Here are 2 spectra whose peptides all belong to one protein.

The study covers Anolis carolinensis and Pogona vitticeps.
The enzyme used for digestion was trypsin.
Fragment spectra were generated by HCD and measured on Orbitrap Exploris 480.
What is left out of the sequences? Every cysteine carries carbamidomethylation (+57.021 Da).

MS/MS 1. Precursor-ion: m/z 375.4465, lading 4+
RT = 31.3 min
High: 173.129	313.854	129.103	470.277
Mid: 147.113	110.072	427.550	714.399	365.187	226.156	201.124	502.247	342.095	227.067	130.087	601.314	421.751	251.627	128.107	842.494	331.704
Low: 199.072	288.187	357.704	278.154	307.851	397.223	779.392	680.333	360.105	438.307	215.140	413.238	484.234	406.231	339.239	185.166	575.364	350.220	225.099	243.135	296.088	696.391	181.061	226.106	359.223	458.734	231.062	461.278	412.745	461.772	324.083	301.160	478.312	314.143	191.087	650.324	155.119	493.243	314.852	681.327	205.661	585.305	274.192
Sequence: SIEDDPKLVHSMK, probability 0.99
Annotation: 147.113 = y(1); 278.154 = y(2); 365.187 = y(3); 502.247 = y(4); 251.627 = y(4)++; 601.314 = y(5); 301.160 = y(5)++; 714.399 = y(6); 357.704 = y(6)++; 842.494 = y(7); 421.751 = y(7)++; 470.277 = y(8)++; 313.854 = y(8)+++; 585.305 = y(10)++; 201.124 = b(2); 129.103 = y(1)-H2O; 130.087 = y(1)-NH3; 484.234 = y(4)-H2O; 696.391 = y(6)-H2O; 412.745 = y(7)-H2O++; 413.238 = y(7)-NH3++; 173.129 = a(2); 215.140 = internal-IE-CO; 225.099 = internal-HS; 226.156 = internal-PK; 231.062 = internal-DD; 243.135 = internal-IE; 339.239 = internal-PKL; 342.095 = internal-EDD-H2O; 350.220 = internal-LVH; 360.105 = internal-EDD; 438.307 = internal-PKLV; 478.312 = internal-KLVH; 110.072 = immonium H

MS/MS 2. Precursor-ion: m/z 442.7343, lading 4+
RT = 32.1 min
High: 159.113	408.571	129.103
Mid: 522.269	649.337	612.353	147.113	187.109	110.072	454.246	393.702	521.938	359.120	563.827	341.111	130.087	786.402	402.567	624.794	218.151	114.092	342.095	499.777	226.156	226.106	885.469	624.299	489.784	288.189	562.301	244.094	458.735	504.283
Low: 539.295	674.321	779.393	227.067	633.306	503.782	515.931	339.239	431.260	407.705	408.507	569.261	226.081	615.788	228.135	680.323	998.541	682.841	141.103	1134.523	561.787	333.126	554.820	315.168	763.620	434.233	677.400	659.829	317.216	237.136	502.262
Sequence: SVQDDPKIVHSMNVAK, probability 0.99
Annotation: 147.113 = y(1); 218.151 = y(2); 317.216 = y(3); 159.113 = y(3)++; 431.260 = y(4); 562.301 = y(5); 649.337 = y(6); 786.402 = y(7); 393.702 = y(7)++; 885.469 = y(8); 998.541 = y(9); 499.777 = y(9)++; 563.827 = y(10)++; 612.353 = y(11)++; 408.571 = y(11)+++; 187.109 = b(2); 315.168 = b(3); 129.103 = y(1)-H2O; 130.087 = y(1)-NH3; 434.233 = y(8)-H2O++; 554.820 = y(10)-H2O++; 226.156 = internal-PK; 228.135 = internal-VQ; 237.136 = internal-VH; 244.094 = internal-QD; 333.126 = internal-SMN; 339.239 = internal-PKI; 359.120 = internal-QDD; 110.072 = immonium H

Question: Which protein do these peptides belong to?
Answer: Nebulin isoform X1 (NEB, A0ABM5F1Q5, Pogona vitticeps).